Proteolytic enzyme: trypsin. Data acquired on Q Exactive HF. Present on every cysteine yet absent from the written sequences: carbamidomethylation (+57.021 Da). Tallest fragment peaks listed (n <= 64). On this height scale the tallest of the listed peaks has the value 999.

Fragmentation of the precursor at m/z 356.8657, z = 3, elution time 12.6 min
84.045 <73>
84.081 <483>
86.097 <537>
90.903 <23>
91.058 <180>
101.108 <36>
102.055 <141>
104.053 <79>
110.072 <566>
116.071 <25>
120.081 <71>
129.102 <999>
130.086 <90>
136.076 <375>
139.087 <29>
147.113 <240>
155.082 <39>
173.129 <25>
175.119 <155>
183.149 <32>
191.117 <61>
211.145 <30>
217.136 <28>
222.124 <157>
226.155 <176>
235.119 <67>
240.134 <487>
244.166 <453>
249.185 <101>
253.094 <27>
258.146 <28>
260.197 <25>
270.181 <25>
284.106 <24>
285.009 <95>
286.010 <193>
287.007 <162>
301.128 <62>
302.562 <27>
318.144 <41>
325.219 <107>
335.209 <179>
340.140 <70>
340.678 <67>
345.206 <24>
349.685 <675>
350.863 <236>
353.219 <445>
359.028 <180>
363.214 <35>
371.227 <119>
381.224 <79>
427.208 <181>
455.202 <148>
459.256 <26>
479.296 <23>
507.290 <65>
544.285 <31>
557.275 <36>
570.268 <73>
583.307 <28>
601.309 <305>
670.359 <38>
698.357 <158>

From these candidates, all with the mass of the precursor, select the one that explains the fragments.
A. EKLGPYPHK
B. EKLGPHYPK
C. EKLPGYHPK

C
Matched b and y fragment ions: 8 for A, 7 for B and 10 for C.

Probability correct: 99%
Peaks accounted for:
84.045  immonium E-H2O
84.081  immonium K-NH3
86.097  immonium L/I
101.108  immonium K
102.055  a1
110.072  immonium H
129.102  y1-H2O
130.086  y1-NH3
136.076  immonium Y
147.113  y1
155.082  int PG
183.149  int LP-CO
191.117  y3++
211.145  int LP
226.155  y2-H2O
235.119  int HP
240.134  b2-H2O
244.166  y2
258.146  b2
301.128  int YH
318.144  int PGY
349.685  y6++
350.863  prec-H2O+++
353.219  b3-H2O
363.214  y3-H2O
371.227  b3
381.224  y3
455.202  int PGYH
507.290  b5-H2O
544.285  y4
601.309  y5
670.359  b6-H2O
698.357  y6